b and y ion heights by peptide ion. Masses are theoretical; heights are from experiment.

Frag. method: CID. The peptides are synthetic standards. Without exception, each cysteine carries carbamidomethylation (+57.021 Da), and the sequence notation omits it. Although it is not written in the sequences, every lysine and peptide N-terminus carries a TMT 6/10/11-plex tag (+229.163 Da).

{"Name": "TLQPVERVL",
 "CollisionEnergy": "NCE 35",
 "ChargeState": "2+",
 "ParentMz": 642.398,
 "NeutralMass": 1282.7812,
 "peak_mz": [231.17, 331.22, 387.27, 444.30, 477.29, 516.31, 527.32, 572.36, 576.85, 615.38, 669.41, 712.44, 768.48, 840.49, 897.52, 953.58, 1053.63],
 "I": [4, 19, 24, 24, 1, 5, 100, 88, 32, 5, 2, 64, 25, 14, 29, 30, 2],
 "annotation": ["y2", "b1", "y3", "b2", "y8(2+)", "y4", "b7(2+)", "b3", "b8(2+)", "y5", "b4", "y6", "b5", "y7", "b6", "y8", "b7"]}

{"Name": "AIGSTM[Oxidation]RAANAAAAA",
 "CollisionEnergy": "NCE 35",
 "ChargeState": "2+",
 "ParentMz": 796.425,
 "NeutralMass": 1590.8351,
 "peak_mz": [301.21, 414.29, 471.31, 552.81, 558.34, 559.28, 609.83, 630.32, 645.35, 659.39, 680.86, 716.38, 751.90, 786.42, 933.46, 962.53, 1033.57, 1034.50, 1104.60, 1121.54, 1178.56, 1218.65, 1289.68, 1291.64, 1360.72],
 "I": [8, 9, 4, 1, 2, 1, 7, 2, 16, 3, 45, 60, 100, 4, 1, 2, 1, 2, 3, 2, 9, 2, 1, 6, 1],
 "annotation": ["b1", "b2", "b3", "b9(2+)", "b4", "y7", "b10(2+)", "y8", "b11(2+)", "b5", "b12(2+)", "b13(2+)", "b14(2+)", "y9", "y10", "b7", "b8", "y11", "b9", "y12", "y13", "b10", "b11", "y14", "b12"]}

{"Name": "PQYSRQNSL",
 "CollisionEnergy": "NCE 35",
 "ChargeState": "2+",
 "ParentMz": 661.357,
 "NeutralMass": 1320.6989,
 "peak_mz": [219.13, 327.22, 333.18, 431.24, 434.22, 455.28, 461.24, 495.27, 498.25, 552.29, 595.81, 617.34, 618.34, 704.37, 705.38, 861.48, 867.43, 989.54, 995.49, 1103.58],
 "I": [4, 2, 2, 42, 1, 43, 3, 21, 1, 95, 100, 16, 63, 24, 45, 21, 28, 3, 11, 2],
 "annotation": ["y2", "b1", "y3", "b5(2+)", "y7(2+)", "b2", "y4", "b6(2+)", "y8(2+)", "b7(2+)", "b8(2+)", "y5", "b3", "y6", "b4", "b5", "y7", "b6", "y8", "b7"]}

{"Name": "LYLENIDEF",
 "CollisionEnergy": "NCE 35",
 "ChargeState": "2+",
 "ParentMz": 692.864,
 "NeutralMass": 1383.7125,
 "peak_mz": [295.13, 343.25, 410.16, 506.32, 523.24, 619.40, 637.28, 748.44, 766.33, 862.49, 879.41, 975.57, 1042.47, 1090.60, 1219.64],
 "I": [4, 27, 21, 11, 7, 79, 18, 29, 5, 36, 5, 100, 2, 27, 21],
 "annotation": ["y2", "b1", "y3", "b2", "y4", "b3", "y5", "b4", "y6", "b5", "y7", "b6", "y8", "b7", "b8"]}

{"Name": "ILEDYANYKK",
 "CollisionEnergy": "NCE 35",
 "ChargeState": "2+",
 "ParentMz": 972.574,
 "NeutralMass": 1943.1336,
 "peak_mz": [343.25, 376.28, 456.34, 541.34, 585.38, 622.87, 680.39, 700.41, 733.53, 744.91, 784.94, 801.45, 863.47, 896.60, 934.51, 1010.64, 1048.55, 1081.68, 1211.61, 1244.74, 1359.77, 1488.81, 1568.87, 1601.89],
 "I": [15, 13, 12, 2, 18, 68, 11, 100, 21, 3, 20, 20, 19, 21, 19, 26, 16, 19, 10, 87, 25, 15, 12, 25],
 "annotation": ["b1", "y1", "b2", "y5(2+)", "b3", "y6(2+)", "y7(2+)", "b4", "y2", "y8(2+)", "b9(2+)", "y9(2+)", "b5", "y3", "b6", "y4", "b7", "y5", "b8", "y6", "y7", "y8", "b9", "y9"]}

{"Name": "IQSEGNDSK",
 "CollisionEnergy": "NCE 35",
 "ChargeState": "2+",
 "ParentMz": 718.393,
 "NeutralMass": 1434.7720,
 "peak_mz": [343.25, 376.28, 463.31, 471.31, 483.24, 547.27, 558.34, 578.33, 687.39, 692.38, 744.41, 749.40, 858.45, 878.44, 965.47, 973.48, 1060.51, 1093.53],
 "I": [17, 8, 87, 18, 1, 2, 4, 3, 32, 3, 1, 26, 1, 5, 29, 100, 1, 14],
 "annotation": ["b1", "y1", "y2", "b2", "y7(2+)", "y8(2+)", "b3", "y3", "b4", "y4", "b5", "y5", "b6", "y6", "y7", "b7", "b8", "y8"]}

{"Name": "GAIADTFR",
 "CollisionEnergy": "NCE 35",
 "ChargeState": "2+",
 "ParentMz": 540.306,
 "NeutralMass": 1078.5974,
 "peak_mz": [175.12, 287.19, 305.15, 322.19, 358.23, 423.24, 471.31, 542.35, 609.30, 657.38, 722.38, 758.42, 793.42, 905.49],
 "I": [6, 2, 2, 2, 5, 78, 11, 2, 3, 100, 4, 12, 2, 7],
 "annotation": ["y1", "b1", "y5(2+)", "y2", "b2", "y3", "b3", "b4", "y5", "b5", "y6", "b6", "y7", "b7"]}

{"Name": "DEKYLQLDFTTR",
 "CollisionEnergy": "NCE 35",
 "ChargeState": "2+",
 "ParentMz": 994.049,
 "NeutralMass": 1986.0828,
 "peak_mz": [345.20, 376.70, 377.21, 474.24, 524.28, 618.36, 639.31, 674.90, 732.41, 752.39, 757.43, 805.95, 821.95, 831.50, 856.47, 880.45, 906.99, 1107.65, 1156.60, 1235.70, 1348.79, 1463.81, 1513.86, 1610.88, 1642.90, 1711.93, 1812.98],
 "I": [4, 3, 1, 4, 56, 5, 3, 2, 8, 3, 21, 3, 100, 6, 2, 6, 10, 5, 7, 7, 4, 69, 3, 4, 4, 1, 4],
 "annotation": ["b1", "y6(2+)", "y3", "b2", "y4", "b6(2+)", "y5", "b7(2+)", "b8(2+)", "y6", "y10(2+)", "b9(2+)", "y11(2+)", "b3", "b10(2+)", "y7", "b11(2+)", "b5", "y9", "b6", "b7", "b8", "y10", "b9", "y11", "b10", "b11"]}

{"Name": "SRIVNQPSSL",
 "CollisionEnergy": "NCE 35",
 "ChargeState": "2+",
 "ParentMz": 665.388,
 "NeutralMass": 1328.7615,
 "peak_mz": [219.13, 306.17, 317.20, 400.25, 403.22, 464.28, 473.30, 512.81, 531.28, 556.32, 586.39, 599.84, 645.32, 685.46, 799.50, 927.56, 1013.57, 1111.64],
 "I": [4, 3, 1, 10, 39, 61, 10, 45, 4, 100, 45, 96, 3, 17, 28, 83, 4, 6],
 "annotation": ["y2", "y3", "b1", "b5(2+)", "y4", "b6(2+)", "b2", "b7(2+)", "y5", "b8(2+)", "b3", "b9(2+)", "y6", "b4", "b5", "b6", "y9", "b8"]}